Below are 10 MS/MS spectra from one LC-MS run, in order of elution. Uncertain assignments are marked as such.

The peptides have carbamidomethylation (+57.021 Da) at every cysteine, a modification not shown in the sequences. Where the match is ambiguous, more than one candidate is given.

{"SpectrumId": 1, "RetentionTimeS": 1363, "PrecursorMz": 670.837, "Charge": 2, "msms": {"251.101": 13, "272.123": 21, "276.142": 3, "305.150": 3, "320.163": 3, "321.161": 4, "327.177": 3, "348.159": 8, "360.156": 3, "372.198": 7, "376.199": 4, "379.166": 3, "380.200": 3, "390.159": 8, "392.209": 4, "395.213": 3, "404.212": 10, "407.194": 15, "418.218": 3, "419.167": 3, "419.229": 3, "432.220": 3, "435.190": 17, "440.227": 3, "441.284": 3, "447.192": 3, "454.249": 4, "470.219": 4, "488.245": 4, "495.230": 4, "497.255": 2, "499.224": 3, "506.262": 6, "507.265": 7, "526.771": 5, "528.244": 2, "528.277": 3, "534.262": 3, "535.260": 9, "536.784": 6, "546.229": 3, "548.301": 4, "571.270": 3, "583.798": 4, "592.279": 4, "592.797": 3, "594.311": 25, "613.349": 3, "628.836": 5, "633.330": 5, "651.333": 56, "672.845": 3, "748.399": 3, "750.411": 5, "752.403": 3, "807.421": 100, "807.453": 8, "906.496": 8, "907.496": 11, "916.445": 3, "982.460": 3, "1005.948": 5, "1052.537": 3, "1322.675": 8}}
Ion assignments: y5 = 497.255 | y6 = 594.311 | y7 = 651.333 | y8 = 750.411 | y9 = 807.421 | y9^2 = 404.212 | y10 = 906.496 | y12^2 = 592.797 | b3 = 272.123 | b4 = 435.190 | b5 = 534.262 | y11-NH3 = 1052.537 | y11-NH3^2 = 526.771 | y12-H2O^2 = 583.798 | y13-H2O^2 = 633.330 | a4 = 407.194 | a5 = 506.262 | internal YVG = 320.163 | internal YVGV = 419.229
Potential peptides:
* GVDYVGVGPGAHGR (prob. 0.99)
Calculated mass: 1339.6633 Da; From protein: Heme chaperone HemW (CCNA_00144, A0A0H3C631); Taxon: Caulobacter vibrioides

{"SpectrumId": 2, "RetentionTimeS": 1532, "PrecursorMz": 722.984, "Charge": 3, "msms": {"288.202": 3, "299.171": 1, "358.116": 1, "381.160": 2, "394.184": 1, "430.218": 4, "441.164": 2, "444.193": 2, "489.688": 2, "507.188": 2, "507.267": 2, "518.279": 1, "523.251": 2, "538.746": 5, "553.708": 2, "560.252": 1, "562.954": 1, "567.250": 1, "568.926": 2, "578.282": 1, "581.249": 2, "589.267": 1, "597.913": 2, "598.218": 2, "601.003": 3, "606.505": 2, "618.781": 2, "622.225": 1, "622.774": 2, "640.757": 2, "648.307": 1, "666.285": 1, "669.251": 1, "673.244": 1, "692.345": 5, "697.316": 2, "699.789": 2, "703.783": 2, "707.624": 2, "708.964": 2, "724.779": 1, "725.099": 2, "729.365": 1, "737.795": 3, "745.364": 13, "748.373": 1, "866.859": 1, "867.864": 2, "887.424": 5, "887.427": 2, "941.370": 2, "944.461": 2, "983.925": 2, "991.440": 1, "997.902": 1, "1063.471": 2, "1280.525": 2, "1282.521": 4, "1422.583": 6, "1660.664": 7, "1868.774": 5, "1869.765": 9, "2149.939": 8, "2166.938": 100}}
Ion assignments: y2 = 288.202 | y5 = 648.307 | y6 = 745.364 | y9 = 1063.471 | y11 = 1280.525 | y11^2 = 640.757 | y13^2 = 737.795 | y14 = 1660.664 | y16 = 1868.774 | y17^2 = 991.440 | b3 = 299.171 | b5 = 507.267 | b8 = 887.427 | b9 = 944.461 | b11^2 = 581.249 | b13 = 1422.583 | y4-NH3 = 560.252 | y7-H2O^2 = 444.193 | b12-H2O^2 = 622.774 | b16-H2O^2 = 866.859 | parent = 2166.938 | y16 13C = 1869.765
Potential peptides:
* GQLHAWGHGCGTCPACELR (prob. 0.99)
Calculated mass: 2165.9306 Da; From protein: 7-cyano-7-deazaguanine synthase (queC, B8H3X3); Taxon: Caulobacter vibrioides

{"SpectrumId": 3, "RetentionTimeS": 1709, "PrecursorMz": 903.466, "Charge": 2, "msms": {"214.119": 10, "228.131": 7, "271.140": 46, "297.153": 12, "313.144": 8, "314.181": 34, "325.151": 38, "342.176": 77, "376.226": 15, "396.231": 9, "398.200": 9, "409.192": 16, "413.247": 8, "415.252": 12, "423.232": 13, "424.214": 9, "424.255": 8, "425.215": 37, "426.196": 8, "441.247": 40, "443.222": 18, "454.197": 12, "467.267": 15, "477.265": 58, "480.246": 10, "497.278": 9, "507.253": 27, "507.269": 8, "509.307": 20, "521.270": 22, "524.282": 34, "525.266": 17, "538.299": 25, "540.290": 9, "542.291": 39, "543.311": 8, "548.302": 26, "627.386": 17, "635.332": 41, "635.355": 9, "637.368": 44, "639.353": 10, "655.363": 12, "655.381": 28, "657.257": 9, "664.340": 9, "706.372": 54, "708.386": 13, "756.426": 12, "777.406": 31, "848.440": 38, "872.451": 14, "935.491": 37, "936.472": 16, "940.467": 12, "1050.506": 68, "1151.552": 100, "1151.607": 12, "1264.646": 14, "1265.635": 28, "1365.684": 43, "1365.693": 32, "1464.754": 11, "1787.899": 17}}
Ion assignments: y4 = 376.226 | y5 = 477.265 | y6 = 548.302 | y7 = 635.332 | y8 = 706.372 | y9 = 777.406 | y10 = 848.440 | y11 = 935.491 | y12 = 1050.506 | y13 = 1151.552 | y14 = 1264.646 | y15 = 1365.684 | y16 = 1464.754 | b2 = 214.119 | b3 = 271.140 | b4 = 342.176 | b5 = 441.247 | b6 = 542.291 | b7 = 655.381 | b8 = 756.426 | b4-NH3 = 325.151 | b5-H2O = 423.232 | b5-NH3 = 424.214 | b6-H2O = 524.282 | b6-NH3 = 525.266 | b7-H2O = 637.368 | b10-H2O = 940.467 | a4 = 314.181 | a7 = 627.386 | internal VTIT = 415.252
Potential peptides:
* VNGAVTITDSAAASATTAGK (prob. 0.98)
Calculated mass: 1804.9167 Da; From protein: S-layer protein (rsaA, P35828); Taxon: Caulobacter vibrioides

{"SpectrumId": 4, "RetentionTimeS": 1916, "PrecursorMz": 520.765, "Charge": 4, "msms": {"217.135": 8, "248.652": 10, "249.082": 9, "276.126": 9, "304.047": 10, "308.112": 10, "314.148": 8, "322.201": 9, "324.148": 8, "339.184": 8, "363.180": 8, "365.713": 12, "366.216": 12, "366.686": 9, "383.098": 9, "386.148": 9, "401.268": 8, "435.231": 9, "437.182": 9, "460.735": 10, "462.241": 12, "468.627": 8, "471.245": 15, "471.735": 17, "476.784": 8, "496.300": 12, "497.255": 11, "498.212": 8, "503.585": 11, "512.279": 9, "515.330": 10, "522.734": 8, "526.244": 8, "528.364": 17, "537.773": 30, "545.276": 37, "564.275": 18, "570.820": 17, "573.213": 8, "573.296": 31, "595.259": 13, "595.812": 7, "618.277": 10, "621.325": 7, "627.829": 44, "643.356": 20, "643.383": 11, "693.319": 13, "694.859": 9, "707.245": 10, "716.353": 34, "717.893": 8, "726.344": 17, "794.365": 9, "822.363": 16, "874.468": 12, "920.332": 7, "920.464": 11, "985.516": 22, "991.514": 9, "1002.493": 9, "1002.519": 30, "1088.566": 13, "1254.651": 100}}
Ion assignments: y4 = 528.364 | y5 = 643.383 | y5^2 = 322.201 | y6^2 = 365.713 | y8 = 874.468 | y10^2 = 537.773 | y11^2 = 573.296 | b5 = 564.275 | b6 = 693.319 | b7 = 822.363 | y9-H2O = 985.516 | y12-NH3^2 = 621.325 | a7 = 794.365 | internal VEEL = 471.245 | internal PYVEE = 618.277
Potential peptides:
* FGPYVEELAAEGSSDKPKR (prob. 0.99)
Calculated mass: 2079.0273 Da; From protein: DNA topoisomerase 1 (topA, A0A0H3CA12); Taxon: Caulobacter vibrioides

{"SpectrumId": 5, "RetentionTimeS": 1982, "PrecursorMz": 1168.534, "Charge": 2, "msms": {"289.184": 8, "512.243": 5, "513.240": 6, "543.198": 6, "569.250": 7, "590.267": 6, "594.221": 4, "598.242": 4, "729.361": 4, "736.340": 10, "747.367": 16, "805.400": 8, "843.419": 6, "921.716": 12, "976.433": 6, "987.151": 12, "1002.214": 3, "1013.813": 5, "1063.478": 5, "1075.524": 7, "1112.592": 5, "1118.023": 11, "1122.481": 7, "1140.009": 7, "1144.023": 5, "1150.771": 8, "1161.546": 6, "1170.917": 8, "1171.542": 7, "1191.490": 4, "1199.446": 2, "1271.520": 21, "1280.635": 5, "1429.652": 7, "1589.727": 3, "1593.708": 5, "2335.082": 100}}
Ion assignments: y10 = 1075.524 | y16 = 1589.727 | b7 = 747.367 | b10 = 976.433 | b11 = 1063.478 | b15 = 1429.652 | y6-NH3 = 736.340 | b7-H2O = 729.361
Potential peptides:
* ATSNPYIGDGSPTPAPGDFSQTR (prob. 0.60)

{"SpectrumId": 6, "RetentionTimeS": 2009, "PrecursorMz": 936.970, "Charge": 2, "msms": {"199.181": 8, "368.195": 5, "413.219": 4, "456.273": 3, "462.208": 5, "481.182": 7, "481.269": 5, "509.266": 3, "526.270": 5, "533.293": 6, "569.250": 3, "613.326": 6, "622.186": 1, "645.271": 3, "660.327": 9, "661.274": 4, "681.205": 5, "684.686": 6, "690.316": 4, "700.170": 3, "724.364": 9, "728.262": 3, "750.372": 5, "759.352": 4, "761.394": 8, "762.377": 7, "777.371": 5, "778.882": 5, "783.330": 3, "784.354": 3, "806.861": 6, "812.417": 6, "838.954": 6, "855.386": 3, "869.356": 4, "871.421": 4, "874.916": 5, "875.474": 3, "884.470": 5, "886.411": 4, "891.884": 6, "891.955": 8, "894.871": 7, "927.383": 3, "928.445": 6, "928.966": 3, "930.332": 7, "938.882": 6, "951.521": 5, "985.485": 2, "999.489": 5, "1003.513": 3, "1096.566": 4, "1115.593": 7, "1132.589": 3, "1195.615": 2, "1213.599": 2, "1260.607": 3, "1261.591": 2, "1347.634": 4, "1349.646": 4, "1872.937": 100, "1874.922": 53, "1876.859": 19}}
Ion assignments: y6 = 660.327 | y9 = 1003.513 | y11 = 1260.607 | y12 = 1347.634 | b7 = 613.326 | b10 = 999.489 | b12 = 1213.599 | y9-H2O = 985.485 | y17-H2O^2 = 871.421 | b6-NH3 = 509.266 | b8-H2O = 724.364 | b12-H2O = 1195.615 | a2 = 199.181 | parent-NH3^2 = 928.445
Potential peptides:
* LIGGNASEQEITEAGLDR (prob. 0.90)
Calculated mass: 1871.9225 Da; From protein: Type II secretion system protein E (pulE, A0A0H3C4M2); Taxon: Caulobacter vibrioides

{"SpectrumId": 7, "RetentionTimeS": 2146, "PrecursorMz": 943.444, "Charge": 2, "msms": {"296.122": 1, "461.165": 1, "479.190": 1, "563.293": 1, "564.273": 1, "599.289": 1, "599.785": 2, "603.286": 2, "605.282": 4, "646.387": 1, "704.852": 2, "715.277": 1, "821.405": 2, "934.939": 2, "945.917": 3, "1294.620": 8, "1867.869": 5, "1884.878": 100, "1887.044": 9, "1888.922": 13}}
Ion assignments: y5 = 603.286 | y11^2 = 599.289 | y12 = 1294.620 | y15^2 = 821.405 | b4-H2O = 461.165 | parent-NH3^2 = 934.939
Potential peptides:
* EDSFLPHGLASEPMAER (prob. 0.90)
Calculated mass: 1884.8676 Da; From protein: DNA polymerase III, chi subunit (CCNA_01764, A0A0H3C8Z4); Taxon: Caulobacter vibrioides

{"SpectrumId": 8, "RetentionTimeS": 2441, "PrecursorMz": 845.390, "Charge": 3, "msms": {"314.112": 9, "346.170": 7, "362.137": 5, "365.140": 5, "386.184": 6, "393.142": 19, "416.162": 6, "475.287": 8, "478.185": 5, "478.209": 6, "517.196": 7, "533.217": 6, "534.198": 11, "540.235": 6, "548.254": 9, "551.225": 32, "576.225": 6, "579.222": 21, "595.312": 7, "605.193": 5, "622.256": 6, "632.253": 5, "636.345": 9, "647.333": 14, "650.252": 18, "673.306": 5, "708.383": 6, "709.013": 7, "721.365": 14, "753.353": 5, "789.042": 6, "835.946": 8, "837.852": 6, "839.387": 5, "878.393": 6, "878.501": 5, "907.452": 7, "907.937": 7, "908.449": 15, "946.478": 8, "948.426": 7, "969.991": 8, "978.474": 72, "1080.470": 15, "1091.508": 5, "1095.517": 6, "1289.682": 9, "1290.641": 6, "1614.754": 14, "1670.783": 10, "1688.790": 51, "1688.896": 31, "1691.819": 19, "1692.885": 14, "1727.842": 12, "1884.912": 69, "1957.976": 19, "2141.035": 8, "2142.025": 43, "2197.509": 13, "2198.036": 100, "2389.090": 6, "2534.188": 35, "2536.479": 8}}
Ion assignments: y4 = 475.287 | y6 = 647.333 | y9 = 948.426 | y10^2 = 540.235 | y17^2 = 907.452 | y18 = 1884.912 | y19^2 = 978.474 | y20 = 2142.025 | b4 = 393.142 | b5 = 579.222 | b6 = 650.252 | y21-NH3^2 = 1091.508 | b6-H2O = 632.253 | b17-NH3^2 = 878.393 | a5 = 551.225 | parent-H2O^3 = 839.387 | internal GWAA = 386.184 | internal YGWA = 478.209
Potential peptides:
* GDYGWAASLLNHAVMADDGDKEAK (prob. 0.90)
Calculated mass: 2533.1544 Da; From protein: Alkyl sulfatase (CCNA_01609, A0A0H3C9V8); Taxon: Caulobacter vibrioides

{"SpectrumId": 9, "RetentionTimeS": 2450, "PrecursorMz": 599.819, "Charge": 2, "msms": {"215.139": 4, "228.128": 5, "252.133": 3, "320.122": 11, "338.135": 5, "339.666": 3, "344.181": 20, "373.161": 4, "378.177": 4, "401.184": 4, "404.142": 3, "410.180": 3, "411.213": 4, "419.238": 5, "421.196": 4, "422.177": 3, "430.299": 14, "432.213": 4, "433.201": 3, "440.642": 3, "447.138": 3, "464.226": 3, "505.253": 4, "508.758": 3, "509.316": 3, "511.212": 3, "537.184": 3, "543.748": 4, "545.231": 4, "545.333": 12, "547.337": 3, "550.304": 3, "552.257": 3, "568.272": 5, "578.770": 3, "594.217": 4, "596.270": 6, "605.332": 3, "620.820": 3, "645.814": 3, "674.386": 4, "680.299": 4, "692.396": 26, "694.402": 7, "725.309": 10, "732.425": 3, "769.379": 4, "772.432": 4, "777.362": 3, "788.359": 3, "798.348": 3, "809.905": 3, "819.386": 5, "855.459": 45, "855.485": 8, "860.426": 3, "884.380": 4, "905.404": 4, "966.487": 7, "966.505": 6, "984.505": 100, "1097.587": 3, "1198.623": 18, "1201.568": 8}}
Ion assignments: y4 = 430.299 | y5 = 545.333 | y6 = 692.396 | y7 = 855.459 | y8 = 984.505 | y9 = 1097.587 | b2 = 215.139 | b3 = 344.181 | y6-H2O = 674.386 | y8-H2O = 966.487 | internal FDG = 320.122
Potential peptides:
* TIEYFDGLLK (prob. 0.99)
Calculated mass: 1197.6281 Da; From protein: dTDP-glucose 4,6-dehydratase (CCNA_01204, A0A0H3C7D3); Taxon: Caulobacter vibrioides

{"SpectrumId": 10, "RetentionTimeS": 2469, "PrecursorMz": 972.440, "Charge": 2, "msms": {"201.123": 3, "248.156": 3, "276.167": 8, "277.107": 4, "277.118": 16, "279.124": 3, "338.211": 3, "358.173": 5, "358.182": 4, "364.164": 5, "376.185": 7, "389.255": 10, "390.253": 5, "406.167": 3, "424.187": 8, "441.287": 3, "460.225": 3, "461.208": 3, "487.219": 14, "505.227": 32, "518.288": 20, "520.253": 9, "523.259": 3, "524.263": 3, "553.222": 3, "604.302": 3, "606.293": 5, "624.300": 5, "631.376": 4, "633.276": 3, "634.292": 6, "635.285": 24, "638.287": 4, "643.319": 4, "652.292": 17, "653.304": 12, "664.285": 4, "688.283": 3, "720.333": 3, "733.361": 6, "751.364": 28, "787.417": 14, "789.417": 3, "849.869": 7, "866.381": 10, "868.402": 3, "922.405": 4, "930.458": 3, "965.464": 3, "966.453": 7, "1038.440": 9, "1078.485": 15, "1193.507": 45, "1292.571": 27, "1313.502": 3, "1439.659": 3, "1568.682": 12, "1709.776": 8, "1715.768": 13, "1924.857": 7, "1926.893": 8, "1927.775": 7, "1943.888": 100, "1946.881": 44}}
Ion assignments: y2 = 276.167 | y3 = 389.255 | y4 = 518.288 | y5 = 631.376 | y9 = 1078.485 | y10 = 1193.507 | y11 = 1292.571 | y12 = 1439.659 | y12^2 = 720.333 | y13 = 1568.682 | y14 = 1715.768 | b3 = 376.185 | b4 = 505.227 | b5 = 652.292 | b6 = 751.364 | b7 = 866.381 | b9 = 1038.440 | b11 = 1313.502 | y11-NH3^2 = 638.287 | y14-NH3^2 = 849.869 | b3-H2O = 358.173 | b4-H2O = 487.219 | b5-H2O = 634.292 | b6-H2O = 733.361 | a2 = 201.123 | a5 = 624.300 | internal FE = 277.118 | internal FEF = 424.187
Potential peptides:
* EVFEFVDGDCDLEITR (prob. 0.99)
Calculated mass: 1942.8619 Da; From protein: Chemotaxis protein CheA (cheAI, A0A0H3C5E9); Taxon: Caulobacter vibrioides

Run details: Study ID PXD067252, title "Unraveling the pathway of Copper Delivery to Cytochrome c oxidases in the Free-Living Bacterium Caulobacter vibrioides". Species sampled: Caulobacter vibrioides NA1000. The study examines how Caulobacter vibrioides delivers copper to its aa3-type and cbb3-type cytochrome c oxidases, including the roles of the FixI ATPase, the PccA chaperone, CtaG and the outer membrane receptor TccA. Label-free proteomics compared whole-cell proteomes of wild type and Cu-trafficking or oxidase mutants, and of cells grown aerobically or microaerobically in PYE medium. Recorded for this sample: strain: NA1000; material: whole cells. The peptides come from proteins digested with trypsin. The instrument in this experiment was timsTOF Pro.